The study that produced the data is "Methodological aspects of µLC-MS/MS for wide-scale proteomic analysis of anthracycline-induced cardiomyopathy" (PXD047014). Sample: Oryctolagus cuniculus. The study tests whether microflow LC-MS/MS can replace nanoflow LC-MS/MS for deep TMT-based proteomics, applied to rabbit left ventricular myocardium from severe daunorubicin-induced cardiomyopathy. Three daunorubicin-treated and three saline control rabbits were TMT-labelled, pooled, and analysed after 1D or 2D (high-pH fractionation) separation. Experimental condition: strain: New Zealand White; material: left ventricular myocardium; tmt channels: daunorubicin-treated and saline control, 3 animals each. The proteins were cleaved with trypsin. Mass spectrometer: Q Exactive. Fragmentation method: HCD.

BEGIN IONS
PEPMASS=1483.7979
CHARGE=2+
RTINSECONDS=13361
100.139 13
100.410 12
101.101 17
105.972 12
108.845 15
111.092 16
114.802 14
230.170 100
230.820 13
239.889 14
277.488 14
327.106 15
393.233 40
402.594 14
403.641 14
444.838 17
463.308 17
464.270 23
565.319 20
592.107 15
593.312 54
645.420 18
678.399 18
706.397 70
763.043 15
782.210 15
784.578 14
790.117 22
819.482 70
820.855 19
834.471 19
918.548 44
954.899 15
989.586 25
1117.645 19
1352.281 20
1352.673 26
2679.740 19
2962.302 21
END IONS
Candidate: [+229.1629]-YAELLVAQGVVNQPEYEEEISK[+229.1629] - 99%
Modified residues: a TMT 6/10/11-plex tag on the N-terminus and a TMT 6/10/11-plex tag on K22 | Formula: C128[13C]8H214N28[15N]2O43 | Calculated monoisotopic mass: 2965.5690 Da | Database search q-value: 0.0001 | Organism: Oryctolagus cuniculus | Observed mass: 2965.581 Da | Residues the ladder does not order: G9-Q13, P14-E17, E18-I20, S21-K22
Annotation: y2 (463.31), y5 (834.47), y9 (1352.67), b1 (393.23), b2 (464.27), b3 (593.31), b4 (706.40), b5 (819.48), b6 (918.55), b7 (989.59), b8 (1117.65), a3 (565.32), a4 (678.40), whole tag (230.17)